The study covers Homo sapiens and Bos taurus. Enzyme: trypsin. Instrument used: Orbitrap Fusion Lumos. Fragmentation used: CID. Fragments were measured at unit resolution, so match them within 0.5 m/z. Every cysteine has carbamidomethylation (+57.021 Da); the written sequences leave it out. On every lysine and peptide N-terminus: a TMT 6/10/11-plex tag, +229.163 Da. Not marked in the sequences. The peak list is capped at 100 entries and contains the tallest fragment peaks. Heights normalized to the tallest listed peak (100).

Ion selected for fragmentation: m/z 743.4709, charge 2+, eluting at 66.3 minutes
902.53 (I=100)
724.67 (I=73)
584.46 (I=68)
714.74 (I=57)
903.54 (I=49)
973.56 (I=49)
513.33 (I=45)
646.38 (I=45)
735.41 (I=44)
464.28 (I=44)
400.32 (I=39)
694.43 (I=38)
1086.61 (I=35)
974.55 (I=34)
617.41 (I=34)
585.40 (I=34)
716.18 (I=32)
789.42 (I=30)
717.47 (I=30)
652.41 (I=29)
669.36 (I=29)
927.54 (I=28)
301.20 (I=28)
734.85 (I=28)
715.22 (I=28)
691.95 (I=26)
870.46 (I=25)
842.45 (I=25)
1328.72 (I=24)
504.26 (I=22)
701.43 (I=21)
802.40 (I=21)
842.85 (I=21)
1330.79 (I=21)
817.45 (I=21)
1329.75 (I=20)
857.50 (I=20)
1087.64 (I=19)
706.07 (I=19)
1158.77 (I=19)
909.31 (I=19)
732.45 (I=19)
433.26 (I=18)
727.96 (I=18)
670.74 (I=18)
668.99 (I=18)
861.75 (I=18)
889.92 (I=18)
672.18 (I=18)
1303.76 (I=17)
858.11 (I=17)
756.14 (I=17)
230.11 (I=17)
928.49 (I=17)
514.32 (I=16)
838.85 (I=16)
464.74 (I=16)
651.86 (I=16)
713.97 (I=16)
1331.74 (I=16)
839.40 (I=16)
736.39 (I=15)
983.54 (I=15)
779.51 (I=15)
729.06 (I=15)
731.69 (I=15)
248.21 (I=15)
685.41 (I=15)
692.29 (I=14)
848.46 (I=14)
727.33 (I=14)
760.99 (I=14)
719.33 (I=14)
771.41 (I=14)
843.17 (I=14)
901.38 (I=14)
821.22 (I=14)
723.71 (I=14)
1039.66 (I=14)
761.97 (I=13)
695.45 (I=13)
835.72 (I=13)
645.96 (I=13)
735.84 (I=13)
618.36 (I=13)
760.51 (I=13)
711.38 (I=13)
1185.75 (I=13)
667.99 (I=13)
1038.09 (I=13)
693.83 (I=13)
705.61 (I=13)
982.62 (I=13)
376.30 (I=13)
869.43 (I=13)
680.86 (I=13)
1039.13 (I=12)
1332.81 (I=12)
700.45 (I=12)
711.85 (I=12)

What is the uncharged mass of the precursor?
Take the m/z, subtract 1.00728, multiply what remains by 2, and you get 1484.927 Da.

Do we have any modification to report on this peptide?
No, nothing to report.

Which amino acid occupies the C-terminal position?
Lysine, written K.

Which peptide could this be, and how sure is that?
AVIAPSTLAGK
How sure: 99%

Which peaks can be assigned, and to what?
301.20 b1+ | 376.30 y1+ | 400.32 b2+ | 433.26 y2+ | 504.26 y3+ | 513.33 b3+ | 514.32 b3+ 13C | 584.46 b4+ | 585.40 b4+ 13C | 617.41 y4+ | 618.36 y4+ 13C | 700.45 y5-H2O+ | 701.43 y5-NH3+ | 735.41 parent-NH3++ | 869.43 b7+ | 902.53 y7+ | 903.54 y7+ 13C | 973.56 y8+ | 974.55 y8+ 13C | 982.62 b8+ | 1086.61 y9+ | 1087.64 y9+ 13C | 1185.75 y10+

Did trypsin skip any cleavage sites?
Missed cleavages: none.